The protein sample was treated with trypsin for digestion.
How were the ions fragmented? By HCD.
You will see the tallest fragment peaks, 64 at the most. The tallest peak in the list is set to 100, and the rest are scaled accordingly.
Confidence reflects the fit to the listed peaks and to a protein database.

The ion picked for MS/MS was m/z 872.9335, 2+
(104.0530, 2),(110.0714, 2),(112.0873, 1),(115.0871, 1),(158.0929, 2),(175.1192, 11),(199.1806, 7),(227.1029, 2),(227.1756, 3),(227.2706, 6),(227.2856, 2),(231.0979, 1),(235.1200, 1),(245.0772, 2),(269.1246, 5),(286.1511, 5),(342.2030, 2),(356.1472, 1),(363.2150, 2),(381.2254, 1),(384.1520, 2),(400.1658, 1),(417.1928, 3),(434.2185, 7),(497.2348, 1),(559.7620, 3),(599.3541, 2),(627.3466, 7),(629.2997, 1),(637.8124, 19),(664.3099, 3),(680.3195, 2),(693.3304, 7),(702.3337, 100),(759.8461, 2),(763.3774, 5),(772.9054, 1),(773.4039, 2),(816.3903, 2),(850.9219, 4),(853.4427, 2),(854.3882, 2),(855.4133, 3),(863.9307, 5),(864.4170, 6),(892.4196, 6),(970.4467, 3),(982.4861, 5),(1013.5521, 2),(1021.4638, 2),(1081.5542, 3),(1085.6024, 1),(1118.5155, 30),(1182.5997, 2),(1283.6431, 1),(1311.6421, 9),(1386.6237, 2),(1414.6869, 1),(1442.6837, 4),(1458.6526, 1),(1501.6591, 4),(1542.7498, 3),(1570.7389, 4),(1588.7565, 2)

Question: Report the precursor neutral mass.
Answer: (m/z − 1.00728) × 2 = 1743.852 Da.

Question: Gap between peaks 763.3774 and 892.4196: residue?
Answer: The gap amounts to 129.0422; the matching residue is glutamate (E) at residue mass 129.0426.

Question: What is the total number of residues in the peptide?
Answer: The peptide is 14 residues long.

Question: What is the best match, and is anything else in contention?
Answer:
1) LIDERPEEVTEMQR | very strong, 99%

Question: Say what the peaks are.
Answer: 104.0530 -> imm M, 112.0873 -> imm R-NH3, 158.0929 -> y1-NH3, 175.1192 -> y1, 199.1806 -> a2, 227.1029 -> int PE, 227.1756 -> b2, 231.0979 -> int TE, 245.0772 -> int DE, 286.1511 -> y2-NH3, 342.2030 -> b3, 356.1472 -> int PEE, 417.1928 -> y3-NH3, 434.2185 -> y3, 559.7620 -> y9^2, 599.3541 -> a5, 627.3466 -> b5, 629.2997 -> y10-NH3^2, 637.8124 -> y10^2, 664.3099 -> y5, 693.3304 -> y11-H2O^2, 702.3337 -> y11^2, 759.8461 -> y12^2, 763.3774 -> y6, 816.3903 -> y13^2, 853.4427 -> b7, 863.9307 -> p-H2O^2, 864.4170 -> p-NH3^2, 892.4196 -> y7, 982.4861 -> b8, 1021.4638 -> y8, 1081.5542 -> b9, 1118.5155 -> y9, 1182.5997 -> b10, 1283.6431 -> a11, 1311.6421 -> b11, 1386.6237 -> y11-NH3, 1414.6869 -> a12, 1442.6837 -> b12, 1501.6591 -> y12-NH3, 1542.7498 -> a13, 1570.7389 -> b13

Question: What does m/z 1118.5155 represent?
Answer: Peak at m/z 1118.5155, assigned y9: the last 9 residues (PEEVTEMQR), charge 1+.